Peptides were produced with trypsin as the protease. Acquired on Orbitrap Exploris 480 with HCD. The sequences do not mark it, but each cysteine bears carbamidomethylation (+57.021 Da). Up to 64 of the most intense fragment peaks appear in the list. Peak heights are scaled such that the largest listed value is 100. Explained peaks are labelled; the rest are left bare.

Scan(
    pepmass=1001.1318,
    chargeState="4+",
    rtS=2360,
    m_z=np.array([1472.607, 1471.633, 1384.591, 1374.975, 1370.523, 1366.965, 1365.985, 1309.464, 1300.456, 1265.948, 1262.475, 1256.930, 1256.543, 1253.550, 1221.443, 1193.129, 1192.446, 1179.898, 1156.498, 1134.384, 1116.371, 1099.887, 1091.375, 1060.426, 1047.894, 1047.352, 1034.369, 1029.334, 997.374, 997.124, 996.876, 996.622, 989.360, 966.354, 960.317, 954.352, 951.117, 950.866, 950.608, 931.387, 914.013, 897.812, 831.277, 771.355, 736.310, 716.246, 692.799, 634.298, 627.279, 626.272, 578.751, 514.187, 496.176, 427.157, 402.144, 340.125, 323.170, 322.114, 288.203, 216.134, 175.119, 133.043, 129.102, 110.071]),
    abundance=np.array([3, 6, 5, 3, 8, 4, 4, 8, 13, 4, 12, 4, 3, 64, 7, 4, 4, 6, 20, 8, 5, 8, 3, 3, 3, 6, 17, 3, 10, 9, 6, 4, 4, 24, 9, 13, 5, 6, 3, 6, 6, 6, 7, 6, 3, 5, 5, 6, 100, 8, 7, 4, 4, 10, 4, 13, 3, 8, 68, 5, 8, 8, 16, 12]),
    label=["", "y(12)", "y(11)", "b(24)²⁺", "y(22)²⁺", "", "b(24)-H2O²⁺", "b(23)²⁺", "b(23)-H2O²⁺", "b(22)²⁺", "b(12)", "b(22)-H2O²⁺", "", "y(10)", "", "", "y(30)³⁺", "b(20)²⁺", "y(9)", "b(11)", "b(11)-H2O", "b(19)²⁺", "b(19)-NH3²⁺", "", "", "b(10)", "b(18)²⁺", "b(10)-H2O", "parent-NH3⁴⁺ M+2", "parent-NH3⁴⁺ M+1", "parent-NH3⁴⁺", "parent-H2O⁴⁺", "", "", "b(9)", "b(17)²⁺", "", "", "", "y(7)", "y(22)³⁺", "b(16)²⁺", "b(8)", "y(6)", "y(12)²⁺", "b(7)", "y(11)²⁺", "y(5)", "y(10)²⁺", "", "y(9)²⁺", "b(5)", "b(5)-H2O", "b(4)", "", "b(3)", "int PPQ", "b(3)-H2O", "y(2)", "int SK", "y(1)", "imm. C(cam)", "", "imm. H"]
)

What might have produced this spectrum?
SDHSSSDDESSKPCCDLCMCTASMPPQCHCADIR - 0.99

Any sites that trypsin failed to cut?
No missed cleavages.

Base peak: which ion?
That peak, m/z 627.279, is y(10)²⁺: the last 10 residues (PPQCHCADIR), charge 2+.

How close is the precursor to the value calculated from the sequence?
From the calculated m/z, 1001.1317, an error of +0.1 ppm follows.